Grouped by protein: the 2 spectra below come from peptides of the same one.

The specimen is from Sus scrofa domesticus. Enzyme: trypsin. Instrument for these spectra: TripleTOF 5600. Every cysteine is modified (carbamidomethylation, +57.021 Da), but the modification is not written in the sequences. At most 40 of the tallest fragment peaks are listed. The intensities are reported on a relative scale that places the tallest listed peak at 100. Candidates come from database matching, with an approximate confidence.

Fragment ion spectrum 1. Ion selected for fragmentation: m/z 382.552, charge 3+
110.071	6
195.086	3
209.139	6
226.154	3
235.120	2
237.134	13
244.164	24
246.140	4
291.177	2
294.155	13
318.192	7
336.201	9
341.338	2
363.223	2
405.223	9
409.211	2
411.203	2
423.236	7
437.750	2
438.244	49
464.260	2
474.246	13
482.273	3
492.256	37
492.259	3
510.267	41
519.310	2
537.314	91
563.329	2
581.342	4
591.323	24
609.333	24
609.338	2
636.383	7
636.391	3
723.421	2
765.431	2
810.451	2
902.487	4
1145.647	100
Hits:
1) HVVSSVVGHPK (secure)
Fragment assignments:
244.164 → y2 +PK
438.244 → y4 +GH
537.314 → y5 +V
636.383 → y6 +V
723.421 → y7 +S
810.451 → y8 +S
237.134 → b2 +HV
336.201 → b3 +V
423.236 → b4 +S
510.267 → b5 +S
609.338 → b6 +V
765.431 → b8 +VG
902.487 → b9 +H
226.154 → y2-H2O
318.192 → b3-H2O
405.223 → b4-H2O
492.256 → b5-H2O
591.323 → b6-H2O
209.139 → a2
482.273 → a5
581.342 → a6
1145.647 → precursor
195.086 → int GH
235.120 → int HP
294.155 → int VGH
110.071 → Imm-H

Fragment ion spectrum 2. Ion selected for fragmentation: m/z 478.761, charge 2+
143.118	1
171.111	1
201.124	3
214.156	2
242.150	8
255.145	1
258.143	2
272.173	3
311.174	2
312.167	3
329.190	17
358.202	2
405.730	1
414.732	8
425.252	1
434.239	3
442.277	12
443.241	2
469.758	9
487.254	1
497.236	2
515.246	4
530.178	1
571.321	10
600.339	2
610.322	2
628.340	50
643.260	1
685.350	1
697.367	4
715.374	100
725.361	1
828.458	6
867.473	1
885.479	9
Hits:
1) AGLSGEIGPR (secure)
Fragment assignments:
272.173 → y2 +PR
329.190 → y3 +G
442.277 → y4 +I
571.321 → y5 +E
715.374 → y7 +SG
828.458 → y8 +L
414.732 → y8 2+
885.479 → y9 +G
443.241 → y9 2+
242.150 → b3 +AGL
515.246 → b6 +SGE
685.350 → b8 +IG
255.145 → y2-NH3
312.167 → y3-NH3
425.252 → y4-NH3
697.367 → y7-H2O
405.730 → y8-H2O 2+
867.473 → y9-H2O
434.239 → y9-H2O 2+
311.174 → b4-H2O
497.236 → b6-H2O
610.322 → b7-H2O
214.156 → a3
487.254 → a6
469.758 → precursor-H2O 2+
143.118 → int GL-CO
171.111 → int GL
201.124 → int LS
258.143 → int GLS

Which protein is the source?
Actin related protein T2 (ACTRT2, A0A8D0S6Y1).

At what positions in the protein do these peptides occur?
AGLSGEIGPR (23-32), HVVSSVVGHPK (33-43).

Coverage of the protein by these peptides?
That is 21 of 377 residues, so 6%.